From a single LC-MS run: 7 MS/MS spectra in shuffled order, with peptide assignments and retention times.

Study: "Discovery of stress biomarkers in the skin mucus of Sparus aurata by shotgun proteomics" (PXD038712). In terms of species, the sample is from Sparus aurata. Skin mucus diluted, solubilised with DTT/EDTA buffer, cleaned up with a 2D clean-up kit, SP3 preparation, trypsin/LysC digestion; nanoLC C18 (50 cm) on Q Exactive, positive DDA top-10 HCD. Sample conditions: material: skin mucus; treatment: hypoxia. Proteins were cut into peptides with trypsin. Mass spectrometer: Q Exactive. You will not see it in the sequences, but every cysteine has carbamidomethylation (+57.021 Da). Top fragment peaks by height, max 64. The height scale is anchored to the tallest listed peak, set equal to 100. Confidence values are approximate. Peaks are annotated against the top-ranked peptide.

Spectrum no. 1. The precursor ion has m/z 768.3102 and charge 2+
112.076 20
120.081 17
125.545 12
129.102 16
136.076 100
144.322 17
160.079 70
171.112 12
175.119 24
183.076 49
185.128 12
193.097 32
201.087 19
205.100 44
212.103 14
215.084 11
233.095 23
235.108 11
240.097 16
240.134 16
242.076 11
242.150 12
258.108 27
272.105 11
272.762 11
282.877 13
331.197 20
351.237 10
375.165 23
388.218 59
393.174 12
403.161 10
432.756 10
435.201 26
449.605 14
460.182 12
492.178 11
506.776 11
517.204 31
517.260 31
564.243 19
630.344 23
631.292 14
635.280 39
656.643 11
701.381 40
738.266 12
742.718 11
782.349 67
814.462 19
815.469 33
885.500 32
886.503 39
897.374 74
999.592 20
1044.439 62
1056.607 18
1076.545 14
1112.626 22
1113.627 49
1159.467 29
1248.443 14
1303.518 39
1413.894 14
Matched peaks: y1 at 175.12, y3 at 435.20, y4 at 564.24, y5 at 635.28, y6 at 782.35, y7 at 897.37, y8 at 1044.44, y9 at 1159.47, y11 at 1303.52, b2 at 233.10, b5 at 492.18, b2-H2O at 215.08, b3-H2O at 272.11, a2 at 205.10, immonium F at 120.08
Candidates:
  MTGSDFDFAEMER	firm, 99%
Likely interfering peptide: EAGYGGLALAIEGPSK (2+), giving b2 at 201.09, b3 at 258.11, y3 at 331.20, y4 at 388.22, y5 at 517.26, y6 at 630.34, y7 at 701.38, y8 at 814.46, y9 at 885.50, y12 at 1112.63
Retention time: 94.9 min

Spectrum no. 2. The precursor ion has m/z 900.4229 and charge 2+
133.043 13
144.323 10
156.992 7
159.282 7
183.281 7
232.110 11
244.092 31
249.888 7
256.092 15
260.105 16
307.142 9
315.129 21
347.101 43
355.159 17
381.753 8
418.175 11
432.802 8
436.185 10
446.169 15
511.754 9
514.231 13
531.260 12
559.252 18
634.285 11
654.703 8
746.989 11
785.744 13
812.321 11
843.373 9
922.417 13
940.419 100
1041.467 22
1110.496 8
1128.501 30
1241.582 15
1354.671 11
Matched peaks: y2 at 307.14, y3 at 436.19, y6 at 843.37, y7 at 940.42, y8 at 1041.47, y9 at 1128.50, y10 at 1241.58, y11 at 1354.67, b3 at 347.10, b4 at 446.17, b5 at 559.25, y3-H2O at 418.18, y7-H2O at 922.42, y9-H2O at 1110.50, a5 at 531.26, internal CV-CO at 232.11, internal CV at 260.11, internal PPFYE at 634.29, immonium C(cam) at 133.04
Candidates:
  GECVLISTPPFYECK	firm, 99%
Retention time: 103.0 min

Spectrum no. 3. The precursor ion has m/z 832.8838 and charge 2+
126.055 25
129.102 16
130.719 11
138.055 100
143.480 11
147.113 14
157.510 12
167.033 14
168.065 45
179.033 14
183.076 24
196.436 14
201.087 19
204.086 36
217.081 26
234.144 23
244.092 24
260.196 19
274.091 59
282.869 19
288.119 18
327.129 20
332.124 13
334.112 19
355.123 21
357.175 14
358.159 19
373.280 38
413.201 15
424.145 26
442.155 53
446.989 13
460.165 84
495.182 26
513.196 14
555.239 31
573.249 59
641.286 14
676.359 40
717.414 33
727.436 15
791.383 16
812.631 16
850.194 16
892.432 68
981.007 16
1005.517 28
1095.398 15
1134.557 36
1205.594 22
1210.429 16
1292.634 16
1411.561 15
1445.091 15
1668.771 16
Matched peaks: y1 at 147.11, y2 at 234.14, y6 at 676.36, y7 at 791.38, y8 at 892.43, y9 at 1005.52, y10 at 1134.56, y11 at 1205.59, y12 at 1292.63, b2 at 201.09, b5 at 460.17, y1-H2O at 129.10, b2-H2O at 183.08, b4-H2O at 355.12, b5-H2O at 442.16, b6-H2O at 513.20, internal AGD at 244.09, internal SAE at 288.12
Candidates:
  EAGDSAELTDNSQLSK	firm, 99%
Retention time: 37.2 min

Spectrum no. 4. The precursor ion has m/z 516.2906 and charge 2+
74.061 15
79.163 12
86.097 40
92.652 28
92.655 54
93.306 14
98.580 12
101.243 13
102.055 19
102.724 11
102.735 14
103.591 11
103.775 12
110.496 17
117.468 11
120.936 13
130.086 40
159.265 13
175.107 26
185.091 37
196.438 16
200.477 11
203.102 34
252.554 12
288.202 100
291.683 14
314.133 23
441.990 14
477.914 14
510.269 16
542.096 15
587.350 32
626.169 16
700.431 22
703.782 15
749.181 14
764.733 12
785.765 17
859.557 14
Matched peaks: y2 at 288.20, y5 at 587.35, y6 at 700.43, b2 at 203.10, b2-H2O at 185.09, b3-H2O at 314.13, a1 at 74.06, a2 at 175.11, immonium L/I at 86.10, immonium E at 102.06
Candidates:
  TTELAIDIR	firm, 99%
Retention time: 66.0 min

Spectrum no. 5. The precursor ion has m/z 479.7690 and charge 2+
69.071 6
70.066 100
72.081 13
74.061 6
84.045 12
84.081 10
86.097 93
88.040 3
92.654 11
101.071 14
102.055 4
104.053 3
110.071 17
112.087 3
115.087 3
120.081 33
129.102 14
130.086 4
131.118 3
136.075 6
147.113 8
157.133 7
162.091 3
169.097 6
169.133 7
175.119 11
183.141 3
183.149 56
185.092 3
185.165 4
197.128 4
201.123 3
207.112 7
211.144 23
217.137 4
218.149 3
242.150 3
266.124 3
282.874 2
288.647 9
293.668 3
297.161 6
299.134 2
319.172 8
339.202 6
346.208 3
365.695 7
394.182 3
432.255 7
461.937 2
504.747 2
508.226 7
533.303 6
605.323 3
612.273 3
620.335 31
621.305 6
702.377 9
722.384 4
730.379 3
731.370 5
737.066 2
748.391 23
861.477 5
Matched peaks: y1 at 175.12, y3 at 319.17, y4 at 432.26, y5 at 533.30, y6 at 620.34, y7 at 748.39, y8 at 861.48, b2 at 211.14, b3 at 339.20, y7-H2O at 730.38, y7-NH3 at 731.37, y7-H2O²⁺ at 365.70, a2 at 183.15, internal LS at 201.12, internal LQ at 242.15, immonium P at 70.07, immonium T at 74.06, immonium Q-NH3 at 84.05, immonium L/I at 86.10, immonium Q at 101.07, immonium R-NH3 at 112.09
Candidates:
  PLQSTLSGR	firm, 99%
Retention time: 25.8 min

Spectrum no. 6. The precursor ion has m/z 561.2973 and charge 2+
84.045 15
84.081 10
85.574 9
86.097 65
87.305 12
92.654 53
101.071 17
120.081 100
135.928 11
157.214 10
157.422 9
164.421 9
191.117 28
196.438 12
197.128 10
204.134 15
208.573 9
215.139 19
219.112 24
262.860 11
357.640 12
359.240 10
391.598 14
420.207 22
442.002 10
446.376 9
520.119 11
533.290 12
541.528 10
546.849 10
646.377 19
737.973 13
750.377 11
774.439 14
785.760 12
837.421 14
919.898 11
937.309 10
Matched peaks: y2 at 204.13, y4 at 420.21, y5 at 533.29, y6 at 646.38, y7 at 774.44, b2 at 219.11, a2 at 191.12, immonium E-H2O at 84.05, immonium K-NH3 at 84.08, immonium L/I at 86.10, immonium Q at 101.07, immonium F at 120.08
Candidates:
  FAEQLLSEGK	firm, 99%
Retention time: 61.2 min

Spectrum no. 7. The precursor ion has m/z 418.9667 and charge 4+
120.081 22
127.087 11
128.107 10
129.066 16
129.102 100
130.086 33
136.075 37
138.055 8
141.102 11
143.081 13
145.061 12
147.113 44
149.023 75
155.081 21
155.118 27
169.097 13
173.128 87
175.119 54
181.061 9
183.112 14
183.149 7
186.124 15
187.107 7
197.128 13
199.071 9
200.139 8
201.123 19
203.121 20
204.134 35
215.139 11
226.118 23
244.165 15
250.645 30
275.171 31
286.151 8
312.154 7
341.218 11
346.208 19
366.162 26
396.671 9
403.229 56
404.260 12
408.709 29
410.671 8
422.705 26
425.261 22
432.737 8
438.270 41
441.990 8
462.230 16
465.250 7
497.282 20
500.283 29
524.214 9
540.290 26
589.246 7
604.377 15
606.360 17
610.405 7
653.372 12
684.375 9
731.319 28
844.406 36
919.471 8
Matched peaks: y1 at 147.11, y2 at 204.13, y3 at 275.17, y4 at 346.21, y5 at 403.23, y6 at 500.28, y6²⁺ at 250.65, b2 at 143.08, b7 at 731.32, b7²⁺ at 366.16, b8 at 844.41, b8²⁺ at 422.71, y1-H2O at 129.10, y1-NH3 at 130.09, y2-H2O at 186.12, y2-NH3 at 187.11, internal PGA at 226.12
Candidates:
  AAQAHHDIIESPGAAGK	firm, 99%
Retention time: 21.9 min